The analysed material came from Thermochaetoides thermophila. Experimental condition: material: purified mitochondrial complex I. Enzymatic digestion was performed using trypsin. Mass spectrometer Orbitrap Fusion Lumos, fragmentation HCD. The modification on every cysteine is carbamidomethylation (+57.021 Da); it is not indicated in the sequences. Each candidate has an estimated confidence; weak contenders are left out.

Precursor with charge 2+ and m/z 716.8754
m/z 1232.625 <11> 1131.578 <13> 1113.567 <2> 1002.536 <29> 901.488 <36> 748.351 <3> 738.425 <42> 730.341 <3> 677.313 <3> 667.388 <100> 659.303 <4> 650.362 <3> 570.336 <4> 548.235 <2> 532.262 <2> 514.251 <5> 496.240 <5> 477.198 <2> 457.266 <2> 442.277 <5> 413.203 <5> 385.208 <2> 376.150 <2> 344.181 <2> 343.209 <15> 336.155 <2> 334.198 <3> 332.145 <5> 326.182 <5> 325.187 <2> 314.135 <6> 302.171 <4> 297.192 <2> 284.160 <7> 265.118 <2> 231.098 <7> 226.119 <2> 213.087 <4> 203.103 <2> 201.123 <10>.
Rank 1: SLTETYAPGAVPAR [near certain]
Theoretical neutral mass: 1431.7358 Da
Precursor mass error: +0.3 ppm
Intensity explained: 94%
Bonds covered: 9 of 13
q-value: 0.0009
Source protein: Chitin synthase (CTHT_0051660, G0SDG1)
Position in protein: 58-71
Termini: one end was not made by the enzyme
Fragment matches: 343.209 (y3) | 442.277 (y4) | 570.336 (y6) | 667.388 (y7) | 334.198 (y7++) | 738.425 (y8) | 901.488 (y9) | 1002.536 (y10) | 1131.578 (y11) | 1232.625 (y12) | 201.123 (b2) | 302.171 (b3) | 532.262 (b5) | 326.182 (y3-NH3) | 650.362 (y7-NH3) | 1113.567 (y11-H2O) | 284.160 (b3-H2O) | 413.203 (b4-H2O) | 514.251 (b5-H2O) | 677.313 (b6-H2O) | 748.351 (b7-H2O) | 203.103 (int(TE-CO)) | 213.087 (int(TE-H2O)) | 226.119 (int(APG)) | 231.098 (int(TE)) | 265.118 (int(TY)) | 314.135 (int(TET-H2O)) | 325.187 (int(PGAV)) | 332.145 (int(TET)) | 336.155 (int(TYA)) | 344.181 (int(LTE))